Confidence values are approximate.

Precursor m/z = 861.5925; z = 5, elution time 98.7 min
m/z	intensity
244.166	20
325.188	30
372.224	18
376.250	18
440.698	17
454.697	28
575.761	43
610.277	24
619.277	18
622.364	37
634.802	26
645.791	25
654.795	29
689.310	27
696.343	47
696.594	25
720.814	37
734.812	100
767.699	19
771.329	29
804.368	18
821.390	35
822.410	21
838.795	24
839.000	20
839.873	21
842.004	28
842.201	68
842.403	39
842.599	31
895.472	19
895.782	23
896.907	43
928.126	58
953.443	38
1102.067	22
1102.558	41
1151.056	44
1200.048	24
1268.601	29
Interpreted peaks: 244.166 = y2+ +PK, 1200.048 = y20++, 771.329 = b7+, 454.697 = b8++ +H, 575.761 = b10++ +LE, 619.277 = b11++ +S, 654.795 = b12++ +A, 734.812 = b13++ +C(cam), 839.873 = b15++ +PL, 896.907 = b16++ +N, 953.443 = b17++ +L, 1151.056 = y20-H3PO4++, 610.277 = b11-H2O++, 645.791 = b12-H2O++, 842.004 = prec-H3PO4^5, 325.188 = int PLN, 842.201 = prec-H3PO4^5 M+1, 842.403 = prec-H3PO4^5 M+2, 842.599 = prec-H3PO4^5 M+3
Candidates, best first:
#1 DREGPTDHLESAC(cam)PLNLPLQNNHTAADMYLS(ph)PVRS(ph)PK: 0.70
#2 DREGPTDHLESAC(cam)PLNLPLQNNHTAADMY(ph)LSPVRS(ph)PK: 0.05
#3 DREGPTDHLESAC(cam)PLNLPLQNNHTAADMY(ph)LS(ph)PVRSPK: 0.05
#4 something unlisted: 0.20
Measured neutral mass: 4302.926 Da

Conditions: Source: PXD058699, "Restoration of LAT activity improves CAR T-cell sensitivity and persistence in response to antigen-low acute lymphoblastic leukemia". Sample organism: Homo sapiens. Recorded for this sample: strain: Jurkat (CD22BBz CAR clone) co-incubated with NALM6; material: cells; time: 15 min co-incubation; extract: phosphopeptides (TiO2 and Fe-NTA enrichment); fraction: high pH fraction 6. Proteolytic enzyme: trypsin. The mass spectrometer used was Q Exactive HF-X, with HCD as the fragmentation method.